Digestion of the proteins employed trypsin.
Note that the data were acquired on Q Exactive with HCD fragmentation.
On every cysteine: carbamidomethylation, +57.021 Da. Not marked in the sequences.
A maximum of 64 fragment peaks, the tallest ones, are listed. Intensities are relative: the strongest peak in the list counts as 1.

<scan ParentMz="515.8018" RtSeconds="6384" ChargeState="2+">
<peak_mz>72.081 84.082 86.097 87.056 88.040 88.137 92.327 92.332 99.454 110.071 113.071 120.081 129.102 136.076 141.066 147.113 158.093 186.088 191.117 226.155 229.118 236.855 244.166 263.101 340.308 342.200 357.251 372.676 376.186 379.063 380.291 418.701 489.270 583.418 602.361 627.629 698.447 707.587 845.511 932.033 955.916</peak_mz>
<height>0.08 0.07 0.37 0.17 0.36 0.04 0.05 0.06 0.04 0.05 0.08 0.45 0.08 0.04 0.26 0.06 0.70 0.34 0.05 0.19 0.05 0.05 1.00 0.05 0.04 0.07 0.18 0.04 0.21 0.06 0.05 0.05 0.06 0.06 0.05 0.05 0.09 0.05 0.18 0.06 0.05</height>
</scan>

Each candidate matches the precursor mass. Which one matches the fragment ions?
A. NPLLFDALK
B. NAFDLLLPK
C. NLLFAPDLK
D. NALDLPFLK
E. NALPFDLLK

B, sequence NAFDLLLPK. How many b and y ions does each candidate match? 1 for A, 7 for B, 1 for C, 3 for D and 3 for E.

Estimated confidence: 0.99
Explained peaks: 84.082 (Imm-K-NH3), 86.097 (Imm-L/I), 87.056 (a1+), 88.040 (Imm-D), 120.081 (Imm-F), 129.102 (y1-H2O+), 147.113 (y1+), 158.093 (a2+), 186.088 (b2+), 226.155 (y2-H2O+), 229.118 (internal DL), 244.166 (y2+), 263.101 (internal FD), 342.200 (internal DLL), 357.251 (y3+), 376.186 (internal FDL), 489.270 (internal FDLL), 583.418 (y5+), 698.447 (y6+), 845.511 (y7+)